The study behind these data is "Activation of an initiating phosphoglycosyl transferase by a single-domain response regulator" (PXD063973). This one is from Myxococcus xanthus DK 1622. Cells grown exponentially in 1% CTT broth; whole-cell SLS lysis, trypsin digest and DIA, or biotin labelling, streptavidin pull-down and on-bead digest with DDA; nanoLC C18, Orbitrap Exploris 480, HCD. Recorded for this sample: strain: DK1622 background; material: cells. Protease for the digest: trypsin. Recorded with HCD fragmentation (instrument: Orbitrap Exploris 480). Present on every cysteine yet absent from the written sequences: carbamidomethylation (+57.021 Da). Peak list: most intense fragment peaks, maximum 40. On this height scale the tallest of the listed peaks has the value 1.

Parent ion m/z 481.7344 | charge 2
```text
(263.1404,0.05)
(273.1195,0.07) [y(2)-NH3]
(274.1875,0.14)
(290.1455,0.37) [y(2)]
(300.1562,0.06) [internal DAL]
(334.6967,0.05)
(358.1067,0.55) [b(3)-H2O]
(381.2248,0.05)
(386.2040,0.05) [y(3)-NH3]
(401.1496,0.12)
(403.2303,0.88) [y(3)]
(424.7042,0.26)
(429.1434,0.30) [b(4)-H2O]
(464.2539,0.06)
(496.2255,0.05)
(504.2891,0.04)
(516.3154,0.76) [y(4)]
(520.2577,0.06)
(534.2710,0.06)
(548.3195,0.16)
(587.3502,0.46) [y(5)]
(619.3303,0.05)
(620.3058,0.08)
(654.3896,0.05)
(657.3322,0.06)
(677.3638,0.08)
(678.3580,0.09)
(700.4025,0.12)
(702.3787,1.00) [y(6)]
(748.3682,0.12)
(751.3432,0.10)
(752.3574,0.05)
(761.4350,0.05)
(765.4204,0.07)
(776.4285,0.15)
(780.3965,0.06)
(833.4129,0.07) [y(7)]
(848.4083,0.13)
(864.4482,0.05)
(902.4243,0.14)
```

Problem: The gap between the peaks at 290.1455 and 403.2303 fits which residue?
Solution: Gap of 113.0848 observed, consistent with residue mass 113.0841 for leucine or isoleucine (L/I).

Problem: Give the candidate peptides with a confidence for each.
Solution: EMDALIDR 99%

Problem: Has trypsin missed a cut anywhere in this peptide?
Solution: None present.

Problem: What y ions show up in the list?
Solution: y2, y3, y4, y5, y6 and y7.